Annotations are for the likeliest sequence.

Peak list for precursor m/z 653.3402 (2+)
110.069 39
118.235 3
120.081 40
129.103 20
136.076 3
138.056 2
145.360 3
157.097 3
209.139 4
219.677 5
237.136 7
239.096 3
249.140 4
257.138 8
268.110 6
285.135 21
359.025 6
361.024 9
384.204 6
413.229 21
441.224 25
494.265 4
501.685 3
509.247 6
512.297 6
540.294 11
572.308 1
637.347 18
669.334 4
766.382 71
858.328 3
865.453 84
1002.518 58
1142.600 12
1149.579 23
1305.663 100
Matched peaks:
  110.069 Imm-H
  120.081 Imm-F
  129.103 a2
  136.076 Imm-Y
  157.097 b2
  209.139 int HV-CO
  237.136 int HV
  257.138 int FH-CO
  285.135 int FH
  384.204 int VFH
  413.229 a4
  441.224 b4
  509.247 y4
  512.297 a5
  540.294 b5
  637.347 y5
  669.334 b6
  766.382 y6
  865.453 y7
  1002.518 y8
  1149.579 y9
  1305.663 precursor
Match: GVFHVEKNGRY - firm
Mods: none; Chemical formula: C59H88N18O16; Bond coverage: 6 of 10; Protein: CD44 antigen (CD44, P16070); Position in protein: 32-42; Organism: Homo sapiens; Neutral mass: 1304.666 Da; Stretches of unproven order: G1-V2, N8-Y11

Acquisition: The biological source of the sample is Homo sapiens. Sample conditions: extract: MHC class I immunoprecipitated peptides. Digestion protocol: none (no protease). Acquisition instrument: orbitrap.